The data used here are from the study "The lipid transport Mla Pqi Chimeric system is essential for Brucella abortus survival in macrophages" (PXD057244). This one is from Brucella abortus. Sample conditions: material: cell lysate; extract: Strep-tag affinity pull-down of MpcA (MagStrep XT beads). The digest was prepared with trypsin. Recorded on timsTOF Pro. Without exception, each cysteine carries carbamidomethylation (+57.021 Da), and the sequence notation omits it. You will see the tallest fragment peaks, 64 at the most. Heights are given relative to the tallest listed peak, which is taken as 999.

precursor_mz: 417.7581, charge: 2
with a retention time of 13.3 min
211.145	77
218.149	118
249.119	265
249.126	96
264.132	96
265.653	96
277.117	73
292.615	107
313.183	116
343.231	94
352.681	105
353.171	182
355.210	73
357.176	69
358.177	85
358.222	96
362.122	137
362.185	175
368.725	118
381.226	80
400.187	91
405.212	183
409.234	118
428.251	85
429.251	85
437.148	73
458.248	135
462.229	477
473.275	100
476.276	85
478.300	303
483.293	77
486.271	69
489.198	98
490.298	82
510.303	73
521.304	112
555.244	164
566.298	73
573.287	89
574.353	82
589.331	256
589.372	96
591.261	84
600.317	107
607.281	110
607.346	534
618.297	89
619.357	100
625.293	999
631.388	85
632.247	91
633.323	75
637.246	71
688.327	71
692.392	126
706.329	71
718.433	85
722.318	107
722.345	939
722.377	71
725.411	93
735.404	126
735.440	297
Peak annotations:
- y2 +AK, 218.15
- y4 +FI, 478.30
- y5 +E, 607.35
- y6 +K, 735.44
- y5-H2O, 589.33
- b2-NH3, 211.15
- b4-H2O, 486.27
Shortlist:
1. VKEFIAK - 0.95
Formula: C40H67N9O10; Calculated mass: 833.5011 Da; Share of listed intensity explained: 17%; Backbone bonds with an ion: 4 of 6; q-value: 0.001; Protein: Thioredoxin (trx-2, Q579B4); Taxon: Brucella abortus; Neutral mass: 833.502 Da